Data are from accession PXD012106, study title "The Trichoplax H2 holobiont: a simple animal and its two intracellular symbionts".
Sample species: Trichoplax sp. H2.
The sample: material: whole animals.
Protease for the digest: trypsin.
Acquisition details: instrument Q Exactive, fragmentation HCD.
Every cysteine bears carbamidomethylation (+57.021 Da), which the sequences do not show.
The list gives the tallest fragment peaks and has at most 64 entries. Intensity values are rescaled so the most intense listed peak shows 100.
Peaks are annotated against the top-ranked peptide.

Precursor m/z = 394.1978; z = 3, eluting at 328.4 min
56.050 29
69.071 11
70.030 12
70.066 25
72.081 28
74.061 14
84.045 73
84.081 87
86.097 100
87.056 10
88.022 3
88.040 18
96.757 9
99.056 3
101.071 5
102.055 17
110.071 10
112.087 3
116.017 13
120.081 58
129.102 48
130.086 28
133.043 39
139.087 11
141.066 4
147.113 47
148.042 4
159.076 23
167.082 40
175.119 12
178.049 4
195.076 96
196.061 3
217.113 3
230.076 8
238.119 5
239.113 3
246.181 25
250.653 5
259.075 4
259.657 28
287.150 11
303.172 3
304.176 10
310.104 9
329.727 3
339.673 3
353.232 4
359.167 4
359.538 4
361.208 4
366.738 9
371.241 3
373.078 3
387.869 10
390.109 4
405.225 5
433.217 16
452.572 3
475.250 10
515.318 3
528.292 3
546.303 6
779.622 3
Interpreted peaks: 147.113 -> y1 | 74.061 -> y1 2+ | 246.181 -> y2 | 361.208 -> y3 | 475.250 -> y4 | 304.176 -> b2 | 433.217 -> b3 | 217.113 -> b3 2+ | 546.303 -> b4 | 129.102 -> y1-H2O | 130.086 -> y1-NH3 | 287.150 -> b2-NH3 | 528.292 -> b4-H2O | 405.225 -> a3 | 390.109 -> internal CND | 72.081 -> immonium V | 84.045 -> immonium E-H2O | 84.081 -> immonium K-NH3 | 86.097 -> immonium L/I | 87.056 -> immonium N | 88.040 -> immonium D | 102.055 -> immonium E | 112.087 -> immonium R-NH3 | 120.081 -> immonium F | 133.043 -> immonium C(cam)
Candidate: FREICNDVK [confident]
Mods: only the fixed ones
Monoisotopic mass: 1179.5706 Da
Precursor mass error: +0.8 ppm
Share of listed intensity explained: 61%
Bond coverage: 7 of 8
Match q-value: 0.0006
From protein: glycine hydroxymethyltransferase (TRIADDRAFT_53932, B3RMF1)
Order not shown by the fragments: F1-R2